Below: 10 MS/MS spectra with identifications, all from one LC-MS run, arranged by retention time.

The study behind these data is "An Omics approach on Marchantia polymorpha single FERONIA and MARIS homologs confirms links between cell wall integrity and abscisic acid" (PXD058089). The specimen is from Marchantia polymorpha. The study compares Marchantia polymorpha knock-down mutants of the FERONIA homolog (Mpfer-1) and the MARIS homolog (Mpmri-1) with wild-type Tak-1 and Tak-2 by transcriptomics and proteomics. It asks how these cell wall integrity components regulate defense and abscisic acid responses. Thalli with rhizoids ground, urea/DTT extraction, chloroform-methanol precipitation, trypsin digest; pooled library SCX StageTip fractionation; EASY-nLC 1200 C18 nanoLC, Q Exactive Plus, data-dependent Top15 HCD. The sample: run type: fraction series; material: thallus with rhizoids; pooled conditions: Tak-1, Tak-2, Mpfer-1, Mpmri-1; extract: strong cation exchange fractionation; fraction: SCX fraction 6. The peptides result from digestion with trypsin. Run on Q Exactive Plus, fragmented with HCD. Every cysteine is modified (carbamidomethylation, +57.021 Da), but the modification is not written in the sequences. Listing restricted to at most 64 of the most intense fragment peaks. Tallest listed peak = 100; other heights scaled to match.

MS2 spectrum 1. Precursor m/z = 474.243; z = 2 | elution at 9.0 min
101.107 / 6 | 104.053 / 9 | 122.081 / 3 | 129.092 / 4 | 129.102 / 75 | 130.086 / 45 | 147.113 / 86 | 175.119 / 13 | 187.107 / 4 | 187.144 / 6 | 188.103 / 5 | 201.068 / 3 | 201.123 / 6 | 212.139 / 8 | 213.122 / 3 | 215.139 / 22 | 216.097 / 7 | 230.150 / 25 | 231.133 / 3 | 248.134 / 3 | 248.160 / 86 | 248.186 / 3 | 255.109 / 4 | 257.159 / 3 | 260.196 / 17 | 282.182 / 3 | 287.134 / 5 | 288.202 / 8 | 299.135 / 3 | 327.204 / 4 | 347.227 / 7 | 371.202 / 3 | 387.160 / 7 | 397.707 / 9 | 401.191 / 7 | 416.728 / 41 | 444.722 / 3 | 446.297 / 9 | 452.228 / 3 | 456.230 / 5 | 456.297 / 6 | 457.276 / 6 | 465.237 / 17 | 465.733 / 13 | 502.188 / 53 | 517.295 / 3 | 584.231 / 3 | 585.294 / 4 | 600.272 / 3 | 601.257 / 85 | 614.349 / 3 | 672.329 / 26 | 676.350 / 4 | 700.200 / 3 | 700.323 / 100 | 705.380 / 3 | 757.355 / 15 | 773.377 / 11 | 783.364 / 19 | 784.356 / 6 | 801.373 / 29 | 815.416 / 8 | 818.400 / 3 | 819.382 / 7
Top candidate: DRDDVVTK (confidence 99%)
Labelled peaks: b6 = 700.323, y2 = 248.160, y1 = 147.113, b5 = 601.257, y1-H2O = 129.102, b4 = 502.188, y1-NH3 = 130.086, y7^2 = 416.728, b7 = 801.373, a6 = 672.329, y2-H2O = 230.150, y4-NH3^2 = 215.139, b7-H2O = 783.364, precursor-H2O^2 = 465.237, precursor-NH3^2 = 465.733, a7 = 773.377, y4 = 446.297, b3 = 387.160, y3 = 347.227, b7^2 = 401.191, int(VT) = 201.123, K immonium = 101.107, y6 = 676.350, b2-NH3 = 255.109, y2-NH3 = 231.133, b5-NH3 = 584.231

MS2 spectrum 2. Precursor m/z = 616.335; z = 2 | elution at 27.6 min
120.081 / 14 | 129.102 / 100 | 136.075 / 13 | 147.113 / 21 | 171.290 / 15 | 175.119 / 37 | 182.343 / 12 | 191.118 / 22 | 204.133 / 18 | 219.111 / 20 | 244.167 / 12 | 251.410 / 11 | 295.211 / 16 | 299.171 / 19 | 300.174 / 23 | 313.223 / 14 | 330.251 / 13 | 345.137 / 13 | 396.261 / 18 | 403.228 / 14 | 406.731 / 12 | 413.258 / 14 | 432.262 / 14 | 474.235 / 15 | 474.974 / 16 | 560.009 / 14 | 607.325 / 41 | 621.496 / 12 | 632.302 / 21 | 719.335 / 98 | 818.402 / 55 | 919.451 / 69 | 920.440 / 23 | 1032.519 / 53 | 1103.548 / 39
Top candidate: KALTVSGGDVER (confidence 99%)
Labelled peaks: y7 = 719.335, y9 = 919.451, y8 = 818.402, y10 = 1032.519, precursor-H2O^2 = 607.325, y11 = 1103.548, y1 = 175.119, y6 = 632.302, b4-H2O = 396.261, b3-H2O = 295.211, b3 = 313.223, y3 = 403.228

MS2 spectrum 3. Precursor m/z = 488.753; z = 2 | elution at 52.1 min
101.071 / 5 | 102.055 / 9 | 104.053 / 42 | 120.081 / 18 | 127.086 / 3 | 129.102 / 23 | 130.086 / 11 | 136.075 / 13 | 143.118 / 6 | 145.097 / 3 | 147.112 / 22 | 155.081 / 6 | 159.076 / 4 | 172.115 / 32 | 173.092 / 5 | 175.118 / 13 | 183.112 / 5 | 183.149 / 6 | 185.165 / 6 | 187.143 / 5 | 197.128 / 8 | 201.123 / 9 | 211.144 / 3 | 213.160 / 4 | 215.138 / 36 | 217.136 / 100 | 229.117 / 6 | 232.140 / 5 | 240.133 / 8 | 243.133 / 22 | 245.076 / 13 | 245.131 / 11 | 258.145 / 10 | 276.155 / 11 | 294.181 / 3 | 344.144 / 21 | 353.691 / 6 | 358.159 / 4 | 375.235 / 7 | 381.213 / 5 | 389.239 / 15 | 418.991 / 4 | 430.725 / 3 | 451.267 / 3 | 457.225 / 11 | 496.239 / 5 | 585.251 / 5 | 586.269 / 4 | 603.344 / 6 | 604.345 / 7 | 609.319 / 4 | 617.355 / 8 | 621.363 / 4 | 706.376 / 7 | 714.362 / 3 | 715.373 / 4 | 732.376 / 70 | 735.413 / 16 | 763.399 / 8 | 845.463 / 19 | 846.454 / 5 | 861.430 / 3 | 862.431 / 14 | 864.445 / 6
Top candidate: MIDEVLEK (confidence 99%)
Labelled peaks: a2 = 217.136, y6 = 732.376, M immonium = 104.053, int(LE-CO) = 215.138, y1-H2O = 129.102, y1 = 147.112, int(LE) = 243.133, int(DEV) = 344.144, y7 = 845.463, y3 = 389.239, int(DE) = 245.076, y2 = 276.155, y1-NH3 = 130.086, b2 = 245.131, int(IDEV) = 457.225, y2-H2O = 258.145, int(ID-CO) = 201.123, E immonium = 102.055, y5 = 617.355, int(VL-CO) = 185.165, int(ID) = 229.117, int(IDE) = 358.159, int(VL) = 213.160, y6-H2O = 714.362

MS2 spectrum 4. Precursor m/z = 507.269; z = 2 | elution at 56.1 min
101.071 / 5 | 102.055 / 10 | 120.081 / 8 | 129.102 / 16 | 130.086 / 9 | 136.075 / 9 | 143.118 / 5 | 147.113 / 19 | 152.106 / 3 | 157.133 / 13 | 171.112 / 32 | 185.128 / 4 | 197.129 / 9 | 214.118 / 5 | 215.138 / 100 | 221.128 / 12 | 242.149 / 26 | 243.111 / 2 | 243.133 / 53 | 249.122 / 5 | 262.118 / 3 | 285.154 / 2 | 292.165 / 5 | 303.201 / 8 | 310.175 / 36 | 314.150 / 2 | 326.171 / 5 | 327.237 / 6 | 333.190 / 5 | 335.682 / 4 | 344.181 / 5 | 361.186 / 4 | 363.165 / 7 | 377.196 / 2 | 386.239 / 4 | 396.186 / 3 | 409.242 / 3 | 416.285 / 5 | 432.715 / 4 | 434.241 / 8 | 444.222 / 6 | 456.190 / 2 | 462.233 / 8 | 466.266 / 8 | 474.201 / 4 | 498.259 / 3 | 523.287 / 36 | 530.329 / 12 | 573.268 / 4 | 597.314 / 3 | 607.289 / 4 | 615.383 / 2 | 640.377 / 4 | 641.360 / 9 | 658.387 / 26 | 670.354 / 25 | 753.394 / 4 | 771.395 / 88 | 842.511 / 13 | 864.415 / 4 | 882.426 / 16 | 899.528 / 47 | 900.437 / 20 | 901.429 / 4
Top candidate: LETFGGVYK (confidence 99%)
Labelled peaks: a2 = 215.138, y7 = 771.395, b2 = 243.133, y5 = 523.287, y2 = 310.175, y6 = 670.354, y8 = 900.437, y1 = 147.113, y8-H2O = 882.426, y1-H2O = 129.102, int(TF-CO) = 221.128, E immonium = 102.055, Y immonium = 136.075, y1-NH3 = 130.086, F immonium = 120.081, y4 = 466.266, int(TFGG) = 363.165, int(GGV) = 214.118, y2-H2O = 292.165, int(TF) = 249.122, b3 = 344.181, b3-H2O = 326.171, y6^2 = 335.682, int(FGGV) = 361.186, y7-H2O = 753.394, precursor-H2O^2 = 498.259, y3 = 409.242, int(FGG) = 262.118, y7-H2O^2 = 377.196
Likely also present: IGAIQNLGVK, 2+, precursor 506.81. Ions: b2 = 171.112, b3 = 242.149, y3 = 303.201, y4 = 416.285, y5 = 530.329, y6 = 658.387, y8 = 842.511, y9 = 899.528

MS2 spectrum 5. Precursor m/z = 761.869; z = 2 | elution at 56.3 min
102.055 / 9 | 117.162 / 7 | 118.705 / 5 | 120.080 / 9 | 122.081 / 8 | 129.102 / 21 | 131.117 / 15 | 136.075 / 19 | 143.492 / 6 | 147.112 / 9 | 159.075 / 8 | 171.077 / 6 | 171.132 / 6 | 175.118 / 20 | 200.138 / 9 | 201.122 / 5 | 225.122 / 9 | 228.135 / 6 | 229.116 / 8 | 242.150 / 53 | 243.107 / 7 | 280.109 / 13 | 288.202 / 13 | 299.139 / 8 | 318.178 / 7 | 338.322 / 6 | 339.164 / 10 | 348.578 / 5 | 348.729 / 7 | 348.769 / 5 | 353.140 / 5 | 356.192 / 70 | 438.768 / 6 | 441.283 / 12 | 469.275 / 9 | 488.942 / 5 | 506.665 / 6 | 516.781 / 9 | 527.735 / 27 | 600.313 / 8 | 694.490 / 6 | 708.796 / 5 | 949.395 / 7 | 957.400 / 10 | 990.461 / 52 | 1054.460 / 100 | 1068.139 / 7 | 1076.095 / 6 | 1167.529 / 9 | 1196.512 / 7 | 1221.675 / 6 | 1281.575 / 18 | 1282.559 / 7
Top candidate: LQNLPGSEM[Oxidation]GGFTR (confidence 90%)
Labelled peaks: y10 = 1054.460, b3 = 356.192, b2 = 242.150, y10-CH4SO = 990.461, y10^2 = 527.735, y1 = 175.118, y12 = 1281.575, a4 = 441.283, y9 = 957.400, b3-NH3 = 339.164, y11 = 1167.529, b4 = 469.275, F immonium = 120.080, int(NL-CO) = 200.138, E immonium = 102.055, b2-NH3 = 225.122, int(QN) = 243.107, int(NL) = 228.135

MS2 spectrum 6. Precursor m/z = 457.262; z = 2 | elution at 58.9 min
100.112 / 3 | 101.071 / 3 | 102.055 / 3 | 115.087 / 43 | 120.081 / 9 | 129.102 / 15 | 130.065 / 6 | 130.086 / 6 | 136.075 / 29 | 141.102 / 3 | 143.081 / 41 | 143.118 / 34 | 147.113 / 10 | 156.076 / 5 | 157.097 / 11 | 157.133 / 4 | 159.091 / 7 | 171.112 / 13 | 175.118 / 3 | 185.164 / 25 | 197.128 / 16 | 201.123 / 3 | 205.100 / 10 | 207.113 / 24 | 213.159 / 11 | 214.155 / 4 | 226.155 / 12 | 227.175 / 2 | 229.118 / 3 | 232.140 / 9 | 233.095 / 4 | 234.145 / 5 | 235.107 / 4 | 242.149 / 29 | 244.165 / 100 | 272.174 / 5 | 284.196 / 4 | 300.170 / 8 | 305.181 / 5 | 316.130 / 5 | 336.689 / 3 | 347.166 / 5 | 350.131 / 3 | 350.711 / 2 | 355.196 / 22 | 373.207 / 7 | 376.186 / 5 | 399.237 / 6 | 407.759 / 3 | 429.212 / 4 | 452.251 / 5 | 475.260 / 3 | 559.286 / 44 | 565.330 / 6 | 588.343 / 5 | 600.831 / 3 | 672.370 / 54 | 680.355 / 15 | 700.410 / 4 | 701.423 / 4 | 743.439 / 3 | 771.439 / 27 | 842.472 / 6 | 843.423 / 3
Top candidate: AAVLWEPK (confidence 99%)
Labelled peaks: y2 = 244.165, y5 = 672.370, y4 = 559.286, a2 = 115.087, b2 = 143.081, int(AV-CO) = 143.118, b3 = 242.149, y6 = 771.439, int(VL-CO) = 185.164, y3-H2O = 355.196, y1-H2O = 129.102, int(AV) = 171.112, y2-H2O = 226.155, int(VL) = 213.159, y1 = 147.113, int(LW) = 300.170, W immonium = 159.091, y3 = 373.207, y1-NH3 = 130.086, int(VLW) = 399.237, y7 = 842.472, int(WE) = 316.130, int(LW-CO) = 272.174, int(LWE) = 429.212, a3 = 214.155, int(AVL) = 284.196, y5^2 = 336.689, E immonium = 102.055
Likely also present: AYDLFASK, 2+, precursor 457.73. Ions: y2 = 234.145, b2 = 235.107, y3 = 305.181, b3 = 350.131, y4 = 452.251, y5 = 565.330, y6 = 680.355, y7 = 843.423

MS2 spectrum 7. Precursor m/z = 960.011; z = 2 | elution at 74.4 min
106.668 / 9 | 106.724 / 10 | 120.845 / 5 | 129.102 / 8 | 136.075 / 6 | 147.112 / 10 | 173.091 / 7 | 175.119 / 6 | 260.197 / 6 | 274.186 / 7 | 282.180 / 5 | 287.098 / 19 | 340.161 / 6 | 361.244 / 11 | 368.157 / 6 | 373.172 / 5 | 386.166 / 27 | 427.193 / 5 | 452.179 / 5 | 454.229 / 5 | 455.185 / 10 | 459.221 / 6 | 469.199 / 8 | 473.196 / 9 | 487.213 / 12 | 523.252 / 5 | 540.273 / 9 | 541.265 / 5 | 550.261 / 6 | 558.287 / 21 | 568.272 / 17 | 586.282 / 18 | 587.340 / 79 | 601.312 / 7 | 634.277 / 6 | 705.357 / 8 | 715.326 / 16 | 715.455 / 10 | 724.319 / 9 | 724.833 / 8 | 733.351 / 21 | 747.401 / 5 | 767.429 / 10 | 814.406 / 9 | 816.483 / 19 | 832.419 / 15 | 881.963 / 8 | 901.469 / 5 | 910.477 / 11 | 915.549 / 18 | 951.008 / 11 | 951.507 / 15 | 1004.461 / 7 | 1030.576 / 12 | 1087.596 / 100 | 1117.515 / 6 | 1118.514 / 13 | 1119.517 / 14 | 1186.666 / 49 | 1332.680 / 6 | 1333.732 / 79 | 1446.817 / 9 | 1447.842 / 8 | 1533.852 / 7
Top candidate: VGGGDSIFVGDVTKPETLK (confidence 99%)
Labelled peaks: y10 = 1087.596, y12 = 1333.732, y5 = 587.340, y11 = 1186.666, b5 = 386.166, a7 = 558.287, b8 = 733.351, int(GGGD) = 287.098, y7 = 816.483, y8 = 915.549, b7 = 586.282, b7-H2O = 568.272, b9 = 832.419, precursor-H2O^2 iso1 = 951.507, y9 = 1030.576, y3 = 361.244, precursor-H2O^2 = 951.008, y18^2 = 910.477, b6-H2O = 455.185, y1 = 147.112, y14^2 = 767.429, b6 = 473.196, b9-H2O = 814.406, y13 = 1446.817, a2 = 129.102, a8 = 705.357, y17^2 = 881.963, y14 = 1533.852, b11 = 1004.461, b14 = 1332.680, y2 = 260.197, b5-H2O = 368.157, y18-H2O^2 = 901.469, int(GDSI) = 373.172

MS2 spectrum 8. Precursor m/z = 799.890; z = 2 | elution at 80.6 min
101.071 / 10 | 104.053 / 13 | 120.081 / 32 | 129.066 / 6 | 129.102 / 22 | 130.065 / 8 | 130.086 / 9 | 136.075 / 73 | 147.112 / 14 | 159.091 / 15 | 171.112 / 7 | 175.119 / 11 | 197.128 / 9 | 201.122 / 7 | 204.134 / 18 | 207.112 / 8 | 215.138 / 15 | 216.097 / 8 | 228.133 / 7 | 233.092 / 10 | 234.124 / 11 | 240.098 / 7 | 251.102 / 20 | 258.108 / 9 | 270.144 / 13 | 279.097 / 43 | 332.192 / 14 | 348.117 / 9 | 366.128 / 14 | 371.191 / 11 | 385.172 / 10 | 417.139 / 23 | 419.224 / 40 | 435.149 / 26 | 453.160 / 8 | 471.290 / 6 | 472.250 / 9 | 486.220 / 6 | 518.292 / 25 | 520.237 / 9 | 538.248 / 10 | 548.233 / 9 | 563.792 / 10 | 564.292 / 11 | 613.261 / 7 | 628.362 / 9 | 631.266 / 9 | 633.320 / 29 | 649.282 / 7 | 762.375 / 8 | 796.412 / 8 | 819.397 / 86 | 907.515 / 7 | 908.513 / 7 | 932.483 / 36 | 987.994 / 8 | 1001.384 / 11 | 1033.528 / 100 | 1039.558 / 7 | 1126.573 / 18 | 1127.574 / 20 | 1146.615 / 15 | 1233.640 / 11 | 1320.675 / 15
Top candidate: YDSSITIWDVSQGK (confidence 99%)
Labelled peaks: y9 = 1033.528, y7 = 819.397, Y immonium = 136.075, b2 = 279.097, y4 = 419.224, y8 = 932.483, y6 = 633.320, b4-H2O = 435.149, y5 = 518.292, y1-H2O = 129.102, a2 = 251.102, y2 = 204.134, y10 = 1146.615, W immonium = 159.091, int(IT) = 215.138, y12 = 1320.675, y1 = 147.112, y3 = 332.192, b3 = 366.128, y11 = 1233.640, Q immonium = 101.071, int(IT-H2O) = 197.128, y1-NH3 = 130.086, b5-H2O = 548.233, b3-H2O = 348.117, int(SQ) = 216.097, b4 = 453.160, int(SI) = 201.122, b6-H2O = 649.282

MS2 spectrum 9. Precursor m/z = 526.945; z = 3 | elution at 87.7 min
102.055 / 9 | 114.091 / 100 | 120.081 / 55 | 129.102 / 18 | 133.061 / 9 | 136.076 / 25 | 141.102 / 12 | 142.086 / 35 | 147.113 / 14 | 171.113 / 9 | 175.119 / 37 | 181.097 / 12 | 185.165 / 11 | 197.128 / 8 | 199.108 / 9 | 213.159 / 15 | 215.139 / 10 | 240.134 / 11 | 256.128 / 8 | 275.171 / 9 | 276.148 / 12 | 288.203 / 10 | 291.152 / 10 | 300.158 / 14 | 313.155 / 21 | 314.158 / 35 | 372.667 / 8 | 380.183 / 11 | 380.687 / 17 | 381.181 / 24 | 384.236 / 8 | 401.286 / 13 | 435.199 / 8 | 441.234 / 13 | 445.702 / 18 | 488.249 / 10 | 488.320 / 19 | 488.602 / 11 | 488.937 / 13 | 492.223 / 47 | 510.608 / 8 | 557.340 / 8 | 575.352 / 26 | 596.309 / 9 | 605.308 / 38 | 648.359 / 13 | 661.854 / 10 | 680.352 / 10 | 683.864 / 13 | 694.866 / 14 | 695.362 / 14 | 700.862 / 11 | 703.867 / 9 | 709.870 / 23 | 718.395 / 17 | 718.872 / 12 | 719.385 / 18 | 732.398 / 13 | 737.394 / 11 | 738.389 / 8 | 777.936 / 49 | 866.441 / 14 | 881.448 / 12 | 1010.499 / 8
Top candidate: ASVPTIEYLLGCGAK (confidence 99%)
Labelled peaks: y5 = 492.223, y6 = 605.308, Y immonium = 136.076, y1-H2O = 129.102, y7 = 718.395, y1 = 147.113, y8^2 = 441.234, y8 = 881.448, b3-H2O = 240.134, b7-H2O = 680.352, y3 = 275.171, E immonium = 102.055, y4 = 435.199, y9 = 1010.499

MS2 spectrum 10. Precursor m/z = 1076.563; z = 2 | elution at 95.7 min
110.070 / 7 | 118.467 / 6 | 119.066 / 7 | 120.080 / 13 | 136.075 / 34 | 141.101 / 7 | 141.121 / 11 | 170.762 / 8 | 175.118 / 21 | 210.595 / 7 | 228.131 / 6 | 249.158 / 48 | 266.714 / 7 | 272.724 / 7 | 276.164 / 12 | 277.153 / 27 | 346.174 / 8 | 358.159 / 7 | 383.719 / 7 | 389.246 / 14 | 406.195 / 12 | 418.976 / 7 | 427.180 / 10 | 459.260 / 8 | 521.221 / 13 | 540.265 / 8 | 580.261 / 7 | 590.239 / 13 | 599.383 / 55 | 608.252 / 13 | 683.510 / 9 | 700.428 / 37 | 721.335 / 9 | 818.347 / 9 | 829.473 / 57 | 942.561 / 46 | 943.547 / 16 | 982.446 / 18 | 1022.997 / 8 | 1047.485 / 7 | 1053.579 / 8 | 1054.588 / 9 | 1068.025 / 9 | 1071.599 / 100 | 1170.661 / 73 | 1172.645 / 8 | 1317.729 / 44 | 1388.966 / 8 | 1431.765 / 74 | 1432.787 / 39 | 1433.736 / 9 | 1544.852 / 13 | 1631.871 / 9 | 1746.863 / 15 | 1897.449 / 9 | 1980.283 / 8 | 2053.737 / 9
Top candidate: YLEDSLNFVEIETPILTR (confidence 99%)
Labelled peaks: y9 = 1071.599, y12 = 1431.765, y10 = 1170.661, y7 = 829.473, y5 = 599.383, a2 = 249.158, y8 = 942.561, y11 = 1317.729, y6 = 700.428, Y immonium = 136.075, b2 = 277.153, y1 = 175.118, b8 = 982.446, y3 = 389.246, b4 = 521.221, b5-H2O = 590.239, y13 = 1544.852, F immonium = 120.080, b5 = 608.252, b3 = 406.195, y2 = 276.164, b6 = 721.335, y14 = 1631.871, b7-NH3 = 818.347, y9-H2O iso1 = 1054.588, y9-H2O = 1053.579, int(LED) = 358.159, a5 = 580.261, int(LN) = 228.131